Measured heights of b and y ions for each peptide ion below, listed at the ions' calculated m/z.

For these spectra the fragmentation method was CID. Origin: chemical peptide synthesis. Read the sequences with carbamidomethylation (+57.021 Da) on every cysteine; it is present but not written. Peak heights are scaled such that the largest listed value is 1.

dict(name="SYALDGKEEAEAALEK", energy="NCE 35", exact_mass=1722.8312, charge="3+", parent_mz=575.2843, peak_list=[(195.1234,0.01,"y3^2"),(251.1026,0.11,"b2"),(266.1605,0.01,"y5^2"),(276.1554,0.01,"y2"),(322.1397,0.10,"b3"),(330.6818,0.01,"y6^2"),(366.2003,0.02,"y7^2"),(368.1872,0.01,"b7^2"),(389.2395,0.03,"y3"),(430.7216,0.01,"y8^2"),(432.7085,0.01,"b8^2"),(435.2238,0.05,"b4"),(460.2766,0.05,"y4"),(495.2429,0.01,"y9^2"),(497.2298,0.05,"b9^2"),(531.3137,0.09,"y5"),(532.7484,0.08,"b10^2"),(550.2507,0.05,"b5"),(559.2904,0.01,"y10^2"),(587.8011,0.11,"y11^2"),(597.2697,0.08,"b11^2"),(607.2722,0.01,"b6"),(632.7882,0.04,"b12^2"),(645.3146,0.29,"y12^2"),(660.3563,0.09,"y6"),(668.3068,0.04,"b13^2"),(701.8566,0.30,"y13^2"),(724.8488,0.04,"b14^2"),(731.3934,0.05,"y7"),(735.3672,0.01,"b7"),(737.3752,1.00,"y14^2"),(789.3701,0.03,"b15^2"),(818.9069,0.01,"y15^2"),(860.4360,0.01,"y8"),(864.4098,0.01,"b8"),(989.4786,0.01,"y9"),(993.4524,0.02,"b9"),(1064.4895,0.01,"b10"),(1174.5950,0.01,"y11"),(1193.5321,0.01,"b11"),(1289.6219,0.01,"y12"),(1335.6063,0.01,"b13")])

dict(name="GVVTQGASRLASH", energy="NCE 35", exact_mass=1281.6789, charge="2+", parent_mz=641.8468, peak_list=[(243.1088,0.32,"y2"),(256.1656,0.08,"b3"),(314.1459,0.10,"y3"),(357.2133,0.08,"b4"),(399.7145,0.02,"y8^2"),(427.2299,0.11,"y4"),(428.7354,0.07,"b9^2"),(463.7438,0.03,"y9^2"),(485.2718,0.08,"b5"),(485.2774,0.08,"b10^2"),(514.2676,0.78,"y10^2"),(542.2933,0.03,"b6"),(563.8018,0.64,"y11^2"),(583.3311,0.19,"y5"),(613.3304,0.04,"b7"),(613.3360,0.04,"y12^2"),(670.3631,0.27,"y6"),(700.3624,0.03,"b8"),(741.4002,0.26,"y7"),(798.4217,0.93,"y8"),(856.4636,0.21,"b9"),(926.4802,0.23,"y9"),(969.5476,0.42,"b10"),(1027.5280,0.32,"y10"),(1040.5847,1.00,"b11"),(1126.5963,0.03,"y11"),(1127.6167,0.93,"b12")])

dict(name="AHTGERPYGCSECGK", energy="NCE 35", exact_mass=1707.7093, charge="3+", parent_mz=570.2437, peak_list=[(204.1343,0.01,"y2"),(209.1033,0.16,"b2"),(310.1510,0.04,"b3"),(326.6617,0.01,"b6^2"),(364.1649,0.03,"y3"),(399.1495,0.01,"y7^2"),(456.7198,0.01,"b8^2"),(480.6811,0.01,"y8^2"),(485.2305,0.01,"b9^2"),(493.2075,0.01,"y4"),(496.2150,0.01,"b5"),(580.2396,0.01,"y5"),(607.2581,0.02,"y10^2"),(652.3162,0.01,"b6"),(671.7794,0.02,"y11^2"),(673.2831,0.02,"b12^2"),(700.2901,0.43,"y12^2"),(740.2702,0.01,"y6"),(750.8139,1.00,"y13^2"),(753.2985,0.02,"b13^2"),(781.8092,0.02,"b14^2"),(797.2916,0.01,"y7"),(960.3550,0.01,"y8"),(969.4537,0.01,"b9"),(1057.4077,0.01,"y9"),(1213.5089,0.01,"y10")])

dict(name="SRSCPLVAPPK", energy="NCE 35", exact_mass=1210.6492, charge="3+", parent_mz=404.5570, peak_list=[(147.1128,0.01,"y1"),(166.0899,0.01,"b3^2"),(171.1128,0.02,"y3^2"),(206.6314,0.03,"y4^2"),(244.1404,0.03,"b2"),(244.1656,0.03,"y2"),(246.1052,0.01,"b4^2"),(256.1656,0.07,"y5^2"),(294.6316,0.11,"b5^2"),(331.1725,0.01,"b3"),(341.2183,0.20,"y3"),(351.1736,1.00,"b6^2"),(361.2340,0.15,"y7^2"),(412.2554,0.57,"y4"),(436.2263,0.19,"b8^2"),(441.2493,0.01,"y8^2"),(484.7527,0.03,"b9^2"),(484.7653,0.03,"y9^2"),(491.2031,0.09,"b4"),(511.3239,0.67,"y5"),(533.2791,0.02,"b10^2"),(588.2559,0.01,"b5"),(624.4079,0.02,"y6"),(701.3399,0.13,"b6"),(721.4607,0.01,"y7"),(800.4083,0.01,"b7"),(871.4454,0.01,"b8")])

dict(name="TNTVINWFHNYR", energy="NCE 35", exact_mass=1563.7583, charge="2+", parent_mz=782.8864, peak_list=[(317.1456,0.09,"b3"),(338.1823,0.09,"y2"),(416.2140,0.07,"b4"),(452.2252,0.24,"y3"),(461.7196,0.01,"y6^2"),(518.7410,0.41,"y7^2"),(529.2980,0.06,"b5"),(557.2775,0.01,"b9^2"),(575.2831,0.08,"y8^2"),(589.2841,0.54,"y4"),(614.2989,0.02,"b10^2"),(624.8173,0.19,"y9^2"),(643.3409,0.03,"b6"),(675.3411,0.35,"y10^2"),(695.8306,0.02,"b11^2"),(732.3625,0.08,"y11^2"),(736.3525,0.64,"y5"),(829.4203,0.08,"b7"),(922.4318,0.46,"y6"),(976.4887,0.05,"b8"),(1036.4747,1.00,"y7"),(1113.5476,0.19,"b9"),(1149.5588,0.84,"y8"),(1227.5906,0.11,"b10"),(1248.6272,0.12,"y9"),(1349.6749,0.09,"y10"),(1390.6538,0.07,"b11")])

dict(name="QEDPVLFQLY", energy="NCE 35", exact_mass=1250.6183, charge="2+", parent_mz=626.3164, peak_list=[(182.0812,0.05,"y1"),(258.1085,0.01,"b2"),(295.1652,0.16,"y2"),(373.1354,0.03,"b3"),(423.2238,0.67,"y3"),(470.1881,0.02,"b4"),(569.2566,0.25,"b5"),(570.2922,0.70,"y4"),(682.3406,0.85,"b6"),(683.3763,0.43,"y5"),(782.4447,0.01,"y6"),(829.4091,1.00,"b7"),(879.4974,0.04,"y7"),(957.4677,0.48,"b8"),(994.5244,0.01,"y8"),(1070.5516,0.15,"b9")])

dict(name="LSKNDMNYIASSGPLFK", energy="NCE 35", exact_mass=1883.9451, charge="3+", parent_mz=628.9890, peak_list=[(201.1234,0.03,"b2"),(204.1363,0.01,"y3^2"),(222.1343,0.01,"b4^2"),(281.1734,0.01,"y5^2"),(294.1812,0.04,"y2"),(324.6894,0.02,"y6^2"),(329.2183,0.04,"b3"),(345.1680,0.02,"b6^2"),(368.2054,0.04,"y7^2"),(402.1895,0.01,"b7^2"),(407.2653,0.03,"y3"),(443.2613,0.03,"b4"),(460.2660,0.09,"y9^2"),(483.7211,0.25,"b8^2"),(504.3181,0.18,"y4"),(540.2631,0.66,"b9^2"),(558.2882,0.16,"b5"),(561.3395,0.51,"y5"),(575.7817,0.38,"b10^2"),(598.8192,0.26,"y11^2"),(648.3715,0.25,"y6"),(662.8137,0.25,"b12^2"),(664.3394,0.04,"y12^2"),(689.3287,0.05,"b6"),(691.3245,0.87,"b13^2"),(721.8528,0.12,"y13^2"),(735.4036,0.56,"y7"),(796.3929,0.14,"b15^2"),(803.3716,0.13,"b7"),(806.4407,1.00,"y8"),(842.9218,0.36,"y15^2"),(869.9271,0.24,"b16^2"),(886.4378,0.12,"y16^2"),(919.5247,0.12,"y9"),(966.4349,0.19,"b8"),(1079.5190,0.05,"b9"),(1082.5880,0.02,"y10"),(1150.5562,0.01,"b10"),(1196.6310,0.01,"y11"),(1237.5881,0.01,"b11"),(1381.6416,0.01,"b13")])